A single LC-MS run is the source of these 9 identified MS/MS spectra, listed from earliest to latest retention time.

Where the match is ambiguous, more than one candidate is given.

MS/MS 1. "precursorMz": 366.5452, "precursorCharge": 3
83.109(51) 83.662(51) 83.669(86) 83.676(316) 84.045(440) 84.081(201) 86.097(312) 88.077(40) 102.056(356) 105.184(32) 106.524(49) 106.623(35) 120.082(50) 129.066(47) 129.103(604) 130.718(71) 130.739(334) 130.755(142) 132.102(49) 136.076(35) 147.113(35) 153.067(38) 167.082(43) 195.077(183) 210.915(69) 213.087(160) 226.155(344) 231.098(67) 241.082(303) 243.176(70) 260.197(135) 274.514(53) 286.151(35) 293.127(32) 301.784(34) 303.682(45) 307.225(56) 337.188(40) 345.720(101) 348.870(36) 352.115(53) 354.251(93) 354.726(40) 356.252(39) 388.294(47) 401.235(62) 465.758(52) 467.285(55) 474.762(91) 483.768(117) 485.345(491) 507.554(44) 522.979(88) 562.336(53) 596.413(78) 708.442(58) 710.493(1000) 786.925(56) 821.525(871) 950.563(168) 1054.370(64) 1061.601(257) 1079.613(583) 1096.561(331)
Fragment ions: 132.102 y1, 260.197 y2, 388.294 y3, 485.345 y4, 243.176 y4^2+, 307.225 y5^2+, 710.493 y6, 483.768 b8^2+, 596.413 y5-NH3, 821.525 y7-H2O, 950.563 y8-H2O, 241.082 b2-H2O, 474.762 b8-H2O^2+, 102.056 a1, 231.098 a2, 226.155 internal PK, 354.251 internal KPK, 84.045 imm. E-H2O, 84.081 imm. K-NH3, 86.097 imm. L/I
Candidate: EEEPKPKKL, 0.99
Elemental formula: C49H84N12O16; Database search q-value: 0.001; Protein: Adenosine kinase (ADK, P55263); Protein positions: 5-13; Stretches of unproven order: none

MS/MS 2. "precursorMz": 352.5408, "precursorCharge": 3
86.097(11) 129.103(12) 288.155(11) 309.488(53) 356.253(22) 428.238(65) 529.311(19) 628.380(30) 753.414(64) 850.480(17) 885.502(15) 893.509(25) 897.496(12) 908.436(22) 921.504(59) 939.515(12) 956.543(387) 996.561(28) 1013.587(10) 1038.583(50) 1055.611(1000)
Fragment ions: 529.311 y5, 628.380 y6, 428.238 b3, 753.414 b6-NH3, 850.480 b7-NH3, 921.504 b8-NH3, 1055.611 p
Candidate: RRDVSRPAV, 0.90
Elemental formula: C43H78N18O13; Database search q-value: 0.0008; Protein: Neuropeptide W (NPW, Q8N729); Protein positions: 140-148; Stretches of unproven order: R1-D3, S5-V9

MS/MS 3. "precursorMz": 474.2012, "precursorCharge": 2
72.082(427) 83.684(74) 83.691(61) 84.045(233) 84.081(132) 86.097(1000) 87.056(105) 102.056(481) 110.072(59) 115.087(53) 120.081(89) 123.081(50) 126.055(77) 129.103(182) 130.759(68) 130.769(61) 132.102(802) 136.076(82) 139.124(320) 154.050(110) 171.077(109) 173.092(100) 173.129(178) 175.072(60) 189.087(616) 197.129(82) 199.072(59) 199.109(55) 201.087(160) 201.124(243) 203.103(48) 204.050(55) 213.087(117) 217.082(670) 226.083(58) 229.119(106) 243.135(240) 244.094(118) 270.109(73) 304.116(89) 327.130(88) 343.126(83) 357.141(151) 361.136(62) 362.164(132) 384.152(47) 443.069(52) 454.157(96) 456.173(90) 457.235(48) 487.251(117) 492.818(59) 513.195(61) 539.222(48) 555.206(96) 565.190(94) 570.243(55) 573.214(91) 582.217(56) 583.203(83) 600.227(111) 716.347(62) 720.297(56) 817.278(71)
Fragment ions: 132.102 y1, 217.082 b2, 304.116 b3, 361.136 b4, 573.214 b6, 243.135 y2-H2O, 570.243 y5-NH3, 199.072 b2-H2O, 343.126 b4-H2O, 555.206 b6-H2O, 189.087 a2, 213.087 internal PD, 226.083 internal NE-H2O, 244.094 internal NE, 270.109 internal GPD, 327.130 internal PDN, 357.141 internal SGPD, 384.152 internal GPDN, 456.173 internal PDNE, 84.045 imm. E-H2O, 86.097 imm. L/I, 87.056 imm. N, 102.056 imm. E
Candidate: SESGPDNEL, 0.99
Elemental formula: C37H58N10O19; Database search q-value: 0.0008; Protein: E3 ubiquitin-protein ligase RNF135 (RNF135, Q8IUD6); Protein positions: 159-167; Stretches of unproven order: S1-E2, P5-D6, N7-E8

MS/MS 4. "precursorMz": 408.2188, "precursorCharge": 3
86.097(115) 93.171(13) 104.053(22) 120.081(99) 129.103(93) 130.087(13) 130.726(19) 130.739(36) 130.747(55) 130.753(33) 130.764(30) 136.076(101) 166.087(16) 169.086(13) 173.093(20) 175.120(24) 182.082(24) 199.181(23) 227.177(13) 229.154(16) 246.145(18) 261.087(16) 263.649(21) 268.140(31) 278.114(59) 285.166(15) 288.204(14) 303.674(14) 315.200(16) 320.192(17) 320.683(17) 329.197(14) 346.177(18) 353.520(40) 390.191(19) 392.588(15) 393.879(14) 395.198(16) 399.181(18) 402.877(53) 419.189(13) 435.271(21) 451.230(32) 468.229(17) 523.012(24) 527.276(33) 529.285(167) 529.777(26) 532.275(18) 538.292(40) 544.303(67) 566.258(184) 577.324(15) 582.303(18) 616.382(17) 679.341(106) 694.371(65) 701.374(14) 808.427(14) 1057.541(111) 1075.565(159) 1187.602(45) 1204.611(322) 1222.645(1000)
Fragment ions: 166.087 y1, 451.230 y3, 566.258 y4, 679.341 y5, 285.166 b2, 544.303 b4, 329.197 b5^2+, 529.285 b8^2+, 268.140 b2-NH3, 399.181 b3-NH3, 527.276 b4-NH3, 263.649 b4-H2O^2+, 320.192 b5-H2O^2+, 320.683 b5-NH3^2+, 1222.645 p, 86.097 imm. L/I, 104.053 imm. M, 120.081 imm. F
Candidate: QRMKIDREF, 0.99
Elemental formula: C52H87N17O15S; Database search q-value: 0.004; Protein: Structural maintenance of chromosomes flexible hinge domain-containing protein 1 (SMCHD1, A6NHR9); Protein positions: 551-559; Stretches of unproven order: Q1-R2, M3-K4, R7-E8

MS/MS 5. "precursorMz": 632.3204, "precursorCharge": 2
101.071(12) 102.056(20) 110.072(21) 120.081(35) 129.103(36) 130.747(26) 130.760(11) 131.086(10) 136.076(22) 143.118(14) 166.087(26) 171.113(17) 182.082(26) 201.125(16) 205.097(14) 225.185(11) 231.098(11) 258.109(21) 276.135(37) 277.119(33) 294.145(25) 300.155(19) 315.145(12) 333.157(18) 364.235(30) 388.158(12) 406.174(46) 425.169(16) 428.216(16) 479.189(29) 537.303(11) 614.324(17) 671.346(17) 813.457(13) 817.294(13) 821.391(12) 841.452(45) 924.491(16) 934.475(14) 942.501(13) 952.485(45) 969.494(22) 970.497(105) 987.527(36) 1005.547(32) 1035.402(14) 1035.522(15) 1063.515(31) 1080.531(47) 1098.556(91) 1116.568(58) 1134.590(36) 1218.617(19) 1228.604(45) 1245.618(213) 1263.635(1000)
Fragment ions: 166.087 y1, 294.145 y2, 1005.547 y8, 1134.590 y9, 671.346 b5, 841.452 b7, 970.497 b8, 1098.556 b9, 276.135 y2-H2O, 277.119 y2-NH3, 952.485 b8-H2O, 102.056 a1, 231.098 a2, 813.457 a7, 942.501 a8, 1263.635 p, 300.155 internal GLE, 428.216 internal QGLE, 101.071 imm. Q, 120.081 imm. F
Candidate: EERKQGLEQF, 0.99
Elemental formula: C54H86N16O19; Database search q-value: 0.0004; Protein: Sorting nexin-3 (SNX3, O60493); Protein positions: 116-125; Stretches of unproven order: R3-Q5, G6-L7

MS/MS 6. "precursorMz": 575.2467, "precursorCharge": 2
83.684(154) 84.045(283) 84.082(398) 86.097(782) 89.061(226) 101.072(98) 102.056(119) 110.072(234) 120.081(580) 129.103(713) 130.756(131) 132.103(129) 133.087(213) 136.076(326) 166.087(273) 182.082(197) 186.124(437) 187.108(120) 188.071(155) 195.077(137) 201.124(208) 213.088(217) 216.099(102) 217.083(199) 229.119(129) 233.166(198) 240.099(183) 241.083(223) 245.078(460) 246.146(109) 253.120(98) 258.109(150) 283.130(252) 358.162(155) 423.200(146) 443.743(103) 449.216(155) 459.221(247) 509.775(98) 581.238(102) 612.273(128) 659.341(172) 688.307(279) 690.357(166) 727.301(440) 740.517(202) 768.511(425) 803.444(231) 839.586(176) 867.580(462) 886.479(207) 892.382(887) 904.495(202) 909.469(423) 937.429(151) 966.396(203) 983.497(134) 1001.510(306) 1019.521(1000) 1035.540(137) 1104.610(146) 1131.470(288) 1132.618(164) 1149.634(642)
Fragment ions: 166.087 y1, 581.238 y4, 892.382 y7, 258.109 b2, 240.099 b2-H2O, 241.083 b2-NH3, 688.307 b6-H2O, 966.396 b8-H2O, 101.072 a1, 449.216 internal PDVH, 727.301 internal PDVHYD, 84.045 imm. E-H2O, 102.056 imm. E, 110.072 imm. H, 120.081 imm. F, 136.076 imm. Y
Candidate: QEPDVHYDF, 0.90
Elemental formula: C52H68N12O18; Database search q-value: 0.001; Protein: Rho GTPase-activating protein 45 (ARHGAP45, Q92619); Protein positions: 551-559; Stretches of unproven order: Q1-E2, P3-V5, H6-D8

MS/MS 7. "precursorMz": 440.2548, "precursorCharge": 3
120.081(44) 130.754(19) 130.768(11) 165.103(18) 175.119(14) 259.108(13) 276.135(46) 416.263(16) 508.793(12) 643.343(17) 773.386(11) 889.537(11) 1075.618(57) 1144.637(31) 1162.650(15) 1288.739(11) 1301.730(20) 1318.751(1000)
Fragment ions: 175.119 y1, 416.263 y3, 889.537 y7, 1075.618 y8, 643.343 b5, 508.793 b8^2+, 1144.637 b9, 773.386 b6-NH3, 1318.751 p, 120.081 imm. F
Candidate: SRWGRFLLQR, 0.99
Elemental formula: C60H95N21O13; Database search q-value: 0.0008; Protein: Immunoglobulin lambda-like polypeptide 1 (IGLL1, P15814); Protein positions: 65-74; Stretches of unproven order: S1-R2, G4-R5, F6-L7

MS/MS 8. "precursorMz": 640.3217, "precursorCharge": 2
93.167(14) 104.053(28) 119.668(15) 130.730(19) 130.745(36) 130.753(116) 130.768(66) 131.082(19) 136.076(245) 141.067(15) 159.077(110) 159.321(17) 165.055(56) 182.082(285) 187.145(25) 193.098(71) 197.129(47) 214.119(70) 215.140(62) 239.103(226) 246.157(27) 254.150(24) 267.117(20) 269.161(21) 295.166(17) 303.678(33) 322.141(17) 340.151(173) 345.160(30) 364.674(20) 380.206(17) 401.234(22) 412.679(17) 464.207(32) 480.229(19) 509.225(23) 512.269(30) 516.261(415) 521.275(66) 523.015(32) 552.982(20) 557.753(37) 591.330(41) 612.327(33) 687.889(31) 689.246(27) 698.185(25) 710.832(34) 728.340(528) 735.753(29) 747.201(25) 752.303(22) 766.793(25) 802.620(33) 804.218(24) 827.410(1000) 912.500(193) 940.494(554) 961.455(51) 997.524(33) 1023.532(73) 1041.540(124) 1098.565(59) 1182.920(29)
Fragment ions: 182.082 y1, 239.103 y2, 340.151 y3, 401.234 b3, 516.261 b4, 728.340 b6, 364.674 b6^2+, 827.410 b7, 940.494 b8, 1041.540 b9, 521.275 b9^2+, 1098.565 b10, 322.141 y3-H2O, 1023.532 b9-H2O, 512.269 b9-H2O^2+, 912.500 a8, 131.082 internal TG-CO, 141.067 internal TG-H2O, 159.077 internal TG, 187.145 internal IT-CO, 197.129 internal IT-H2O, 215.140 internal IT, 104.053 imm. M, 136.076 imm. Y
Candidate: RIMDPDVITGY, 0.99
Elemental formula: C56H90N14O18S; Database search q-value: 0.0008; Protein: DNA polymerase delta catalytic subunit (POLD1, P28340); Protein positions: 386-396; Stretches of unproven order: R1-M3, P5-D6

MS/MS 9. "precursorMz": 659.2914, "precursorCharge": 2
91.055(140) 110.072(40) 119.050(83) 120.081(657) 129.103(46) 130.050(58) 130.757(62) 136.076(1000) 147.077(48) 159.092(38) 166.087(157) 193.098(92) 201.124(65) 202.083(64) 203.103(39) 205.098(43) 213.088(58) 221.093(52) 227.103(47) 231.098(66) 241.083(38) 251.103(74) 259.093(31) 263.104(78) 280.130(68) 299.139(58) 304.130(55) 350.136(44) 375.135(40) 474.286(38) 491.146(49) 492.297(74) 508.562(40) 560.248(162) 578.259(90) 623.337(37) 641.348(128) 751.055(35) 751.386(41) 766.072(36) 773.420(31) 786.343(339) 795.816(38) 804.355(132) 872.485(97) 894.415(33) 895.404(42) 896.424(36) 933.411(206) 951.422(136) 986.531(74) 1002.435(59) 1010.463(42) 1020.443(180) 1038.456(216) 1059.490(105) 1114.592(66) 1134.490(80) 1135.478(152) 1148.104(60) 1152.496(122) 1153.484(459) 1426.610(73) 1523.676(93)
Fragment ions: 166.087 y1, 280.130 y2, 896.424 y7, 1059.490 y8, 259.093 b2, 578.259 b4, 804.355 b6, 951.422 b7, 1038.456 b8, 1152.496 b9, 263.104 y2-NH3, 350.136 y3-NH3, 241.083 b2-H2O, 560.248 b4-H2O, 786.343 b6-H2O, 933.411 b7-H2O, 1020.443 b8-H2O, 1134.490 b9-H2O, 1135.478 b9-NH3, 231.098 a2, 1010.463 a8, 202.083 internal SN, 227.103 internal PE, 120.081 imm. F, 136.076 imm. Y
Candidate: EEYRPEFSNF, 0.99
Elemental formula: C60H80N14O20; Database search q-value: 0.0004; Protein: Protein mono-ADP-ribosyltransferase PARP4 (PARP4, Q9UKK3); Protein positions: 583-592; Stretches of unproven order: P5-E6

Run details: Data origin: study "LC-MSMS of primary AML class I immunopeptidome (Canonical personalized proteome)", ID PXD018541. Sample organism: Homo sapiens. About 98 million thawed leukemic blasts were snap-frozen. MHC class I peptides were immunopurified and analysed by label-free LC-MS/MS on a Q Exactive HF, mostly in two technical replicates per sample. Conditions of this sample: material: xenograft tumor from NSG mouse; clinical group: acute myeloid leukemia; extract: MHC class I peptides. Digestion protocol: none (no protease). The instrument used was Q Exactive HF.